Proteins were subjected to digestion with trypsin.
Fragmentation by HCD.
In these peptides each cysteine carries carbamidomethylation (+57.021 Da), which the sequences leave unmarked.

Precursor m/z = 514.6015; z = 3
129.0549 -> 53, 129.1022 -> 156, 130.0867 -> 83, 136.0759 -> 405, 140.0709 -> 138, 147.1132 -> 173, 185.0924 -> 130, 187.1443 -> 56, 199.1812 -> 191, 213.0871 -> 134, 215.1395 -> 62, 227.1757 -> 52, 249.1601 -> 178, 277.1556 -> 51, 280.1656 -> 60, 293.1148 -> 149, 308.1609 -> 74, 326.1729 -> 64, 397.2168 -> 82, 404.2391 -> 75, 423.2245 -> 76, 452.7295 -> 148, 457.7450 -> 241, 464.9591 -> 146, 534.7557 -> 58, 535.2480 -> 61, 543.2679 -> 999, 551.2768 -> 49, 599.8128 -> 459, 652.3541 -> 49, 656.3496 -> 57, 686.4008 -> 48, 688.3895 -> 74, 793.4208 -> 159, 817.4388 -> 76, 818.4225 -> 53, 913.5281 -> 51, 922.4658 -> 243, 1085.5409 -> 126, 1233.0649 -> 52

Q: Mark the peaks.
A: 147.1132 (y1), 423.2245 (y3), 551.2768 (y4), 793.4208 (y6), 397.2168 (y6^2+), 922.4658 (y7), 1085.5409 (y8), 543.2679 (y8^2+), 599.8128 (y9^2+), 656.3496 (y10^2+), 129.1022 (y1-H2O), 130.0867 (y1-NH3), 452.7295 (y7-H2O^2+), 534.7557 (y8-NH3^2+), 213.0871 (b2-H2O), 326.1729 (b3-H2O), 187.1443 (int. TL-CO), 199.1812 (int. LL-CO), 215.1395 (int. TL), 227.1757 (int. LL), 249.1601 (int. LY-CO), 277.1556 (int. LY), 293.1148 (int. YE), 136.0759 (imm Y)

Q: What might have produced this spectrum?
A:
  ETLLYENKQFEK, high